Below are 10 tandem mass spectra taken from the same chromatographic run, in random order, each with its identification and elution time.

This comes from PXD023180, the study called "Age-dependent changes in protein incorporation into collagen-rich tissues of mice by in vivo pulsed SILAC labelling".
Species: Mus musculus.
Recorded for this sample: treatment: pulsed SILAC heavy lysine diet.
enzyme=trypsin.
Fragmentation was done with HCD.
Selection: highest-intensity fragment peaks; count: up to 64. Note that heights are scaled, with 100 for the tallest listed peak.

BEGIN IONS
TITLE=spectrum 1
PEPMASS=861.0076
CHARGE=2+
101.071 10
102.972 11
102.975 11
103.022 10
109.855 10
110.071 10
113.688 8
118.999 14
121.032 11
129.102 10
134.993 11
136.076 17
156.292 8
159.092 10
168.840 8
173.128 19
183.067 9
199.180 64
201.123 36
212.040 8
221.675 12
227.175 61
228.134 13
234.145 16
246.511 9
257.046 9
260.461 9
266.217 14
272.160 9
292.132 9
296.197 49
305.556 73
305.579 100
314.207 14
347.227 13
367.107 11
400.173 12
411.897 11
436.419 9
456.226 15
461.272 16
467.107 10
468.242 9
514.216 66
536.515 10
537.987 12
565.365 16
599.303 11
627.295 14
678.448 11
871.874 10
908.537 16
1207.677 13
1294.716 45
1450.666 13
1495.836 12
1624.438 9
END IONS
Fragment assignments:
266.217: y2
565.365: y5
678.448: y6
908.537: y8
1207.677: y11
1294.716: y12
227.175: b2
314.207: b3
296.197: b3-H2O
199.180: a2
272.160: internal ISA
Proposed sequence: ILSISADIETIGEILK(+6.02)
Confidence: 0.99
tR = 73.6 min

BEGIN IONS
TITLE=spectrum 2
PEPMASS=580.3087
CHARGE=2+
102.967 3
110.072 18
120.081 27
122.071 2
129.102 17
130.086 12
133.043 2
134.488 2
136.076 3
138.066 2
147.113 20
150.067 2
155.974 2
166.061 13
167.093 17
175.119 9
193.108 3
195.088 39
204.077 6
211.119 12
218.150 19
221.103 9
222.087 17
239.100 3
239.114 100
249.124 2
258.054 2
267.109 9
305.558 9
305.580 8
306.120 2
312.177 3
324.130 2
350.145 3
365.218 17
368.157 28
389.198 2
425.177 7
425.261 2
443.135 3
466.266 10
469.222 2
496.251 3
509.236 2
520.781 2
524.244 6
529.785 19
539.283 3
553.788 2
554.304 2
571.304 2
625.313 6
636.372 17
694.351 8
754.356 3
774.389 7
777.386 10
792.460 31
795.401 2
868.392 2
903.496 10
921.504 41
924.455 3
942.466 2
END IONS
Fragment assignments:
147.113: y1
218.150: y2
365.218: y3
466.266: y4
636.372: y6
792.460: y8
921.504: y9
529.785: y10 2+
239.114: b2
368.157: b3
425.177: b4
524.244: b5
694.351: b7
795.401: b8
942.466: b9
129.102: y1-H2O
130.086: y1-NH3
903.496: y9-H2O
520.781: y10-H2O 2+
221.103: b2-H2O
350.145: b3-H2O
777.386: b8-H2O
389.198: b8-H2O 2+
924.455: b9-H2O
211.119: a2
496.251: a5
571.304: precursor-H2O 2+
249.124: internal TF
267.109: internal HE
306.120: internal HEG-H2O
324.130: internal HEG
110.072: imm. H
120.081: imm. F
Proposed sequence: THEGVGLTFAK
Confidence: 0.99
tR = 31.4 min

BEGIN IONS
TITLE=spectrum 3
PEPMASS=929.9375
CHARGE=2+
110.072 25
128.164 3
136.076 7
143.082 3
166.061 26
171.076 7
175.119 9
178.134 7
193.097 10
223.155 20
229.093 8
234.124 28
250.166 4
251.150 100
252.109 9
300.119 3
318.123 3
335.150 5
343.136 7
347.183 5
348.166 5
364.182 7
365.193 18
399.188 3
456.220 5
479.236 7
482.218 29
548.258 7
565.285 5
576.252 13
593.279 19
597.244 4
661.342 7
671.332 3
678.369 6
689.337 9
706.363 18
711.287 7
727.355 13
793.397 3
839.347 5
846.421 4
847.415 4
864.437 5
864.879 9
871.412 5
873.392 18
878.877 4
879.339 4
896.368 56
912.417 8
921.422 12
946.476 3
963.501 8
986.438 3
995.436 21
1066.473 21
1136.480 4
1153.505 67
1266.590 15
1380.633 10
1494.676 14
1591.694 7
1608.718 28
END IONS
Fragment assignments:
175.119: y1
335.150: y2
482.218: y3
597.244: y4
711.287: y5
839.347: y6
896.368: y7
995.436: y8
1066.473: y9
1153.505: y10
1266.590: y11
1380.633: y12
1494.676: y13
1608.718: y14
873.392: y15 2+
251.150: b2
365.193: b3
479.236: b4
593.279: b5
706.363: b6
793.397: b7
864.437: b8
963.501: b9
318.123: y2-NH3
879.339: y7-NH3
1136.480: y10-NH3
1591.694: y14-NH3
864.879: y15-NH3 2+
347.183: b3-H2O
348.166: b3-NH3
576.252: b5-NH3
846.421: b8-H2O
946.476: b9-NH3
223.155: a2
565.285: a5
678.369: a6
921.422: precursor-NH3 2+
229.093: internal NN
252.109: internal HN
343.136: internal NNN
456.220: internal NNNI
110.072: imm. H
847.415: b8-H2O isotope
Proposed sequence: LHNNNISAVGQNDFC(+57.02)R
Confidence: 0.99
tR = 31.6 min

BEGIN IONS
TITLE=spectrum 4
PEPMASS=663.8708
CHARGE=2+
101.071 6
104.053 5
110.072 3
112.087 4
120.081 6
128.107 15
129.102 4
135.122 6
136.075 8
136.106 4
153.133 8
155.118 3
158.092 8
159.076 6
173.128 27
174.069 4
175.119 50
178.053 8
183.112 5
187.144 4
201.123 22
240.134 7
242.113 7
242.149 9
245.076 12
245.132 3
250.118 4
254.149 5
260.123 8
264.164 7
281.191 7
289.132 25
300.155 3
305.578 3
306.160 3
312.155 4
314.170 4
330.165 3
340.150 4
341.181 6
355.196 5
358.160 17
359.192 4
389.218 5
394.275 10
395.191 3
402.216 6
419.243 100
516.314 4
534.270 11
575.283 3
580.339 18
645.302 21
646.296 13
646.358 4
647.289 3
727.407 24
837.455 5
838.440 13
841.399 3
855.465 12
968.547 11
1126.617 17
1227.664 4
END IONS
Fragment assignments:
153.133: y1
281.191: y2
394.275: y3
580.339: y5
727.407: y6
855.465: y7
968.547: y8
1126.617: y10
1227.664: y11
201.123: b2
359.192: b4
135.122: y1-H2O
136.106: y1-NH3
264.164: y2-NH3
837.455: y7-H2O
838.440: y7-NH3
183.112: b2-H2O
240.134: b3-H2O
341.181: b4-H2O
173.128: a2
159.076: internal TG
242.113: internal TGT-H2O
242.149: internal LQ
260.123: internal TGT
300.155: internal GEL
389.218: internal LQF
101.071: imm. Q
120.081: imm. F
Proposed sequence: VTGTLQFGELQK(+6.02)
Confidence: 0.99
tR = 42.3 min

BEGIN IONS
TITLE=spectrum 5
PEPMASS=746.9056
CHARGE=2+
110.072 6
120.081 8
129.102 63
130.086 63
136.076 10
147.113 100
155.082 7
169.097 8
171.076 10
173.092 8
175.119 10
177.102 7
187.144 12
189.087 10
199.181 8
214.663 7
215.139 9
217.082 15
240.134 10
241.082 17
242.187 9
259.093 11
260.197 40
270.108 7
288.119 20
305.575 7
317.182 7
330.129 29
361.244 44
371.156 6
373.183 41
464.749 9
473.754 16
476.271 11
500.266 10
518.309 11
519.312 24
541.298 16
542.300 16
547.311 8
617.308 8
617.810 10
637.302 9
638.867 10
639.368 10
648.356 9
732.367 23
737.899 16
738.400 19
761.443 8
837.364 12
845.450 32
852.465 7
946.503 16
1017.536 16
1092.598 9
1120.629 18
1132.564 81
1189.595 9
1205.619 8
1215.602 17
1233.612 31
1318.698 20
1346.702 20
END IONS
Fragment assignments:
147.113: y1
260.197: y2
361.244: y3
476.271: y4
547.311: y5
648.356: y6
761.443: y7
1120.629: y10
638.867: y11 2+
217.082: b2
373.183: b3
732.367: b6
845.450: b7
946.503: b8
473.754: b8 2+
1017.536: b9
1132.564: b10
1233.612: b11
617.308: b11 2+
1346.702: b12
129.102: y1-H2O
130.086: y1-NH3
242.187: y2-H2O
464.749: b8-H2O 2+
500.266: b9-H2O 2+
1215.602: b11-H2O
189.087: a2
1205.619: a11
1318.698: a12
737.899: precursor-H2O 2+
155.082: internal TA-H2O
173.092: internal TA
187.144: internal LT-CO
215.139: internal LT
270.108: internal TAD-H2O
288.119: internal TAD
136.076: imm. Y
617.810: b11 2+ isotope
639.368: y11 2+ isotope
738.400: precursor-H2O 2+ isotope
Proposed sequence: SQ(+0.98)RPYVLTADTLK
Confidence: 0.95
tR = 36.5 min

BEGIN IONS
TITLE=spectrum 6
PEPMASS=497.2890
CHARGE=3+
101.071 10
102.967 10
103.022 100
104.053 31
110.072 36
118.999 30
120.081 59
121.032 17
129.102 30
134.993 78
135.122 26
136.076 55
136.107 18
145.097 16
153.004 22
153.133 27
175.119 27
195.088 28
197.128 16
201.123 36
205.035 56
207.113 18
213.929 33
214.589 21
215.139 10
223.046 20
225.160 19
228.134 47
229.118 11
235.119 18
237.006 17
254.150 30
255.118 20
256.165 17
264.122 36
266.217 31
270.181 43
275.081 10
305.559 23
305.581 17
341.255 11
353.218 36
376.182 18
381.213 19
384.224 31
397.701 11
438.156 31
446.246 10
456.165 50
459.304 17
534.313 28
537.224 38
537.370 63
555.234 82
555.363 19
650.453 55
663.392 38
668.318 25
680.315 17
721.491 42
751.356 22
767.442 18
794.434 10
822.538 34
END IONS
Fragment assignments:
153.133: y1
266.217: y2
537.370: y5
650.453: y6
721.491: y7
822.538: y8
195.088: b2
456.165: b4
555.234: b5
668.318: b6
135.122: y1-H2O
136.107: y1-NH3
438.156: b4-H2O
537.224: b5-H2O
751.356: b7-H2O
376.182: b7-H2O 2+
110.072: imm. H
Proposed sequence: HGC(+57.02)TVLTALGTILK(+6.02)
Confidence: 0.99
tR = 53.3 min

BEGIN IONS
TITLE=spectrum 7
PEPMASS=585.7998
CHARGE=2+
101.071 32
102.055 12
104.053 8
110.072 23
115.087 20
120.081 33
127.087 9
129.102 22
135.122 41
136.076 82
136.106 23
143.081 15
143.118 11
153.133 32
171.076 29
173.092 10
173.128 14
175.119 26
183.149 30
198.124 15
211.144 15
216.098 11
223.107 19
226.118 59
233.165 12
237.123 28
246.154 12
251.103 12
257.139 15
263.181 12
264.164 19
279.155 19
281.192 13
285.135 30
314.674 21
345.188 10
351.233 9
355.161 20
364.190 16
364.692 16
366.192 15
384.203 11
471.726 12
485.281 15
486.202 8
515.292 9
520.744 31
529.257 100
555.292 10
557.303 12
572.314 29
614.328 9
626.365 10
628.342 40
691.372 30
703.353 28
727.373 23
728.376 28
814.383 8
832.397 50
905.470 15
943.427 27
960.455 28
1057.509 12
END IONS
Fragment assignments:
153.133: y1
281.192: y2
485.281: y4
572.314: y5
703.353: y6
832.397: y7
960.455: y8
1057.509: y9
529.257: y9 2+
211.144: b2
135.122: y1-H2O
136.106: y1-NH3
263.181: y2-H2O
264.164: y2-NH3
555.292: y5-NH3
814.383: y7-H2O
943.427: y8-NH3
471.726: y8-H2O 2+
520.744: y9-NH3 2+
183.149: a2
355.161: internal PQE
486.202: internal PQEM
101.071: imm. Q
102.055: imm. E
104.053: imm. M
120.081: imm. F
Proposed sequence: LPQEMSGFQK(+6.02)
Confidence: 0.99
tR = 35.3 min

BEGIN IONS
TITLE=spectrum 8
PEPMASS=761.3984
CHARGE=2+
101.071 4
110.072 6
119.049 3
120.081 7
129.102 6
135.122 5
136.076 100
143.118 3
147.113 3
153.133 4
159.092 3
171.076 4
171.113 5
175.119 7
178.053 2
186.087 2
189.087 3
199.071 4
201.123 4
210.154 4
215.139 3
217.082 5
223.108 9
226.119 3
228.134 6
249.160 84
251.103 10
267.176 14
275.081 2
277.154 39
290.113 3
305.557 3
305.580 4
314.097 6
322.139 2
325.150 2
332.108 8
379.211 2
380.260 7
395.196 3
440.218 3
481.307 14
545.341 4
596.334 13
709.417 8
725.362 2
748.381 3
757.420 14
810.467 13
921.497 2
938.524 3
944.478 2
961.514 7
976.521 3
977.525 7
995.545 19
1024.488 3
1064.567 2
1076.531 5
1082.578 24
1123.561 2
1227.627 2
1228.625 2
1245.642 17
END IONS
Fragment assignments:
153.133: y1
210.154: y2
267.176: y3
380.260: y4
481.307: y5
596.334: y6
709.417: y7
810.467: y8
938.524: y9
995.545: y10
1082.578: y11
1245.642: y12
277.154: b2
440.218: b3
135.122: y1-H2O
921.497: y9-NH3
1064.567: y11-H2O
1227.627: y12-H2O
1228.625: y12-NH3
249.160: a2
143.118: internal LG-CO
171.113: internal LG
186.087: internal GQ
189.087: internal DT-CO
199.071: internal DT-H2O
215.139: internal TL
217.082: internal DT
223.108: internal YS-CO
228.134: internal LGG
251.103: internal YS
101.071: imm. Q
136.076: imm. Y
Proposed sequence: YLYSGQTLDTLGGK(+6.02)
Confidence: 0.99
tR = 45.2 min

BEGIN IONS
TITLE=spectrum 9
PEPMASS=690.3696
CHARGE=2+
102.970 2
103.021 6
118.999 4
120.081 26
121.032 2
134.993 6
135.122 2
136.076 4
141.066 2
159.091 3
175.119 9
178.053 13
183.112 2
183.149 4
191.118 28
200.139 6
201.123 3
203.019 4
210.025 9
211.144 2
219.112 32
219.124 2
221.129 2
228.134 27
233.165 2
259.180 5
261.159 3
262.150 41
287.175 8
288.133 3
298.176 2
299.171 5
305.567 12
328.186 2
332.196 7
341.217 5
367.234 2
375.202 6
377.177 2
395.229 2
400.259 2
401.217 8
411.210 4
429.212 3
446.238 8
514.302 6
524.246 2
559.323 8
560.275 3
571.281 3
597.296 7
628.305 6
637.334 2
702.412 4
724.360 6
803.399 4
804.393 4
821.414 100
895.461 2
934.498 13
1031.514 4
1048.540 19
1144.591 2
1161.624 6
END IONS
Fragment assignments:
175.119: y1
262.150: y2
377.177: y3
524.246: y4
637.334: y5
724.360: y6
821.414: y7
411.210: y7 2+
934.498: y8
1048.540: y9
1161.624: y10
219.112: b2
332.196: b3
446.238: b4
559.323: b5
803.399: y7-H2O
804.393: y7-NH3
1031.514: y9-NH3
1144.591: y10-NH3
429.212: b4-NH3
191.118: a2
183.112: internal SL-H2O
183.149: internal LP-CO
200.139: internal LN-CO
201.123: internal SL
211.144: internal LP
228.134: internal LN
233.165: internal FL-CO
261.159: internal FL
298.176: internal LPS
341.217: internal LNL
375.202: internal FLN
560.275: internal PSLFD
120.081: imm. F
Proposed sequence: AFLNLPSLFDSR
Confidence: 0.99
tR = 66.0 min

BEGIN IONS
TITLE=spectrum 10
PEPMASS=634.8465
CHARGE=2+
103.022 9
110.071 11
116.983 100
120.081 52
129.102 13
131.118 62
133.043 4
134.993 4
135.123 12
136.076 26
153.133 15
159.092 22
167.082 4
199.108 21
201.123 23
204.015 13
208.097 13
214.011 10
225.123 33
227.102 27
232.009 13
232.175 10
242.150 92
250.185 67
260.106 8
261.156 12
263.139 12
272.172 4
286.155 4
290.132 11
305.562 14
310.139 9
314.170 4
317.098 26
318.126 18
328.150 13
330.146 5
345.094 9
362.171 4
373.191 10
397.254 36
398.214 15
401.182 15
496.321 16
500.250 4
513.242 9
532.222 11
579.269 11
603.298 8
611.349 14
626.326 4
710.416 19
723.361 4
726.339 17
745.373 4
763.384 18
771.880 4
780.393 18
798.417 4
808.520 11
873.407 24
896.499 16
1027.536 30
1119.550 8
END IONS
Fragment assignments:
153.133: y1
250.185: y2
397.254: y3
496.321: y4
611.349: y5
710.416: y6
896.499: y7
1027.536: y8
242.150: b2
373.191: b3
135.123: y1-H2O
232.175: y2-H2O
225.123: b2-NH3
626.326: precursor-NH3 2+
314.170: internal VDV
362.171: internal DVF
401.182: internal WVD
500.250: internal WVDV
532.222: internal MWVD
120.081: imm. F
159.092: imm. W
Proposed sequence: LQMWVDVFPK(+6.02)
Confidence: 0.99
tR = 60.0 min